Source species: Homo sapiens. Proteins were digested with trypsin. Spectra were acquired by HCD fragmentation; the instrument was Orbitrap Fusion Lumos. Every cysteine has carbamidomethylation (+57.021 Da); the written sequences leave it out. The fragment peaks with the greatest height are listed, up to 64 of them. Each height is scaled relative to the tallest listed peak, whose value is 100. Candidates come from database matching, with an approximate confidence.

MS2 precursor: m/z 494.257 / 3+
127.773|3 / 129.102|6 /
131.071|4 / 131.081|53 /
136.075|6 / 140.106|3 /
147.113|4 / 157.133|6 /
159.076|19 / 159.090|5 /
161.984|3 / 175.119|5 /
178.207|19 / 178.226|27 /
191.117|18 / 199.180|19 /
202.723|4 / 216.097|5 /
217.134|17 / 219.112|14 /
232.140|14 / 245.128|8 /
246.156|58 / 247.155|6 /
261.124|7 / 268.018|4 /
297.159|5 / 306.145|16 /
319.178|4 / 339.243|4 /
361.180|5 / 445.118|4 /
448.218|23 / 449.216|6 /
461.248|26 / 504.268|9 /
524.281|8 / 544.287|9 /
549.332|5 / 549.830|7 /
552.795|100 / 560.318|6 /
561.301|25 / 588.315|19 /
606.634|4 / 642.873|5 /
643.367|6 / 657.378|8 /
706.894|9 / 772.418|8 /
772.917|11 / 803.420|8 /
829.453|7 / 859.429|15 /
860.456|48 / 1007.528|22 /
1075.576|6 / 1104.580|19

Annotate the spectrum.
131.081 [a2+] | 159.076 [b2+] | 175.119 [y1+] | 191.117 [int AF-CO] | 216.097 [y4-NH3++] | 217.134 [int PF-CO] | 219.112 [int AF] | 245.128 [int PF] | 246.156 [y2+] | 306.145 [b3+] | 361.180 [y3+] | 448.218 [y4+] | 504.268 [y8++] | 544.287 [y9-NH3++] | 552.795 [y9++] | 560.318 [int FGK(gg)I] | 561.301 [y5+] | 588.315 [y10++] | 860.456 [y7+] | 1007.528 [y8+] | 1104.580 [y9+]

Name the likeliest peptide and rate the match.
SAFAPFGK(gg)ISDAR - 99%

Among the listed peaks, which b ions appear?
b2 and b3.

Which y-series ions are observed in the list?
y1, y2, y3, y4, y5, y7, y8, y9 and y10.